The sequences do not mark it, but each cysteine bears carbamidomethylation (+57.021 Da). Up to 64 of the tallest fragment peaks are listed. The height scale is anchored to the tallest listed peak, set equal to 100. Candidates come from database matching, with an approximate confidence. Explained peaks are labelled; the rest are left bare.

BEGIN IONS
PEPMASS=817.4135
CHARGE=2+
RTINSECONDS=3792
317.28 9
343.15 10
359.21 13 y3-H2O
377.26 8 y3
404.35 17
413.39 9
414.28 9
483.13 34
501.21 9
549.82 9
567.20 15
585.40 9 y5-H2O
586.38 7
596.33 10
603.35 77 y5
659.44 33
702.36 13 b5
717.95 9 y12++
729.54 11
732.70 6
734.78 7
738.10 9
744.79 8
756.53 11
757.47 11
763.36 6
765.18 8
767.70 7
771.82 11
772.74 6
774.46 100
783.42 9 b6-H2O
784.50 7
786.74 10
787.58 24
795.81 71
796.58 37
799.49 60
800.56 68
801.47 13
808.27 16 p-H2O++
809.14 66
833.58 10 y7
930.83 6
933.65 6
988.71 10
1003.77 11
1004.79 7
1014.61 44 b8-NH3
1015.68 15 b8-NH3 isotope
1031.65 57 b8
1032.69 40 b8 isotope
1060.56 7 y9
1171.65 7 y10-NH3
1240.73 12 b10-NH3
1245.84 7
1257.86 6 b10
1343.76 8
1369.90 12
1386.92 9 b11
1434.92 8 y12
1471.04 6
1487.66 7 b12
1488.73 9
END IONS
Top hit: [Carbamyl]-RFVQQVTEPEETK
P(correct): 70%
Next best: anything else (30%)

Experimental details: The sample under study is from Bacillus subtilis subsp. subtilis str. 168. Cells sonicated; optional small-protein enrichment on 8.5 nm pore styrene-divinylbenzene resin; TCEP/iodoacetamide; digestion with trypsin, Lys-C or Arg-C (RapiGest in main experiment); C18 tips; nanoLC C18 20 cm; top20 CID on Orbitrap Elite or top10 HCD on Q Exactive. Proteolysis was carried out with trypsin. Fragmentation was carried out by CID. The fragment scans are low resolution (about ±0.5 m/z).